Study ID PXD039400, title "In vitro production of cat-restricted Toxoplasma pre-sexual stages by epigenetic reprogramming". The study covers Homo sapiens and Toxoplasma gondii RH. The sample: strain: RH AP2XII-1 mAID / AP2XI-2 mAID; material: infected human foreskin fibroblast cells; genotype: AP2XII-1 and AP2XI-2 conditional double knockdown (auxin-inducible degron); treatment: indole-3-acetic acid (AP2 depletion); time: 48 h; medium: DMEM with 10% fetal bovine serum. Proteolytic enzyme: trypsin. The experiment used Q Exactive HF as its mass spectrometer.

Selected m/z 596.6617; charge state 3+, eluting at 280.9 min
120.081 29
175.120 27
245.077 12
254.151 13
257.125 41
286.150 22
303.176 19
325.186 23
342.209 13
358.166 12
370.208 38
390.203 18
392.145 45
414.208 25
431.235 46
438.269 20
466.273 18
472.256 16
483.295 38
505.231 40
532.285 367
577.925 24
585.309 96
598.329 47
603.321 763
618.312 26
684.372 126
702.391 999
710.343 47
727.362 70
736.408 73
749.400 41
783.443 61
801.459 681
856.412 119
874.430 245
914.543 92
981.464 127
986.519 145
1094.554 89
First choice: AGQLLDEFLVVATQQR (99%)
Modifications: none; Matched intensity: 86%; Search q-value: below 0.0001; Source protein: Pescadillo homolog (BN1205_091780, B6KF87); Species: Toxoplasma gondii; Precursor neutral mass: 1786.963 Da; Order not fixed by the main ion series: A1-Q3, D6-E7
Peak assignments: [(120.081, "imm(F)"), (175.120, "y1"), (245.077, "int(DE)"), (257.125, "b3"), (286.150, "y2-NH3"), (303.176, "y2"), (370.208, "b4"), (390.203, "int(EFL)"), (392.145, "int(DEF)"), (414.208, "y3-NH3"), (431.235, "y3"), (466.273, "b5-NH3"), (483.295, "b5"), (505.231, "int(LDEF)"), (532.285, "y4"), (585.309, "y5-H2O"), (603.321, "y5"), (684.372, "y6-H2O"), (702.391, "y6"), (710.343, "b7-NH3"), (727.362, "b7"), (783.443, "y7-H2O"), (801.459, "y7"), (856.412, "b8-H2O"), (874.430, "b8"), (914.543, "y8")]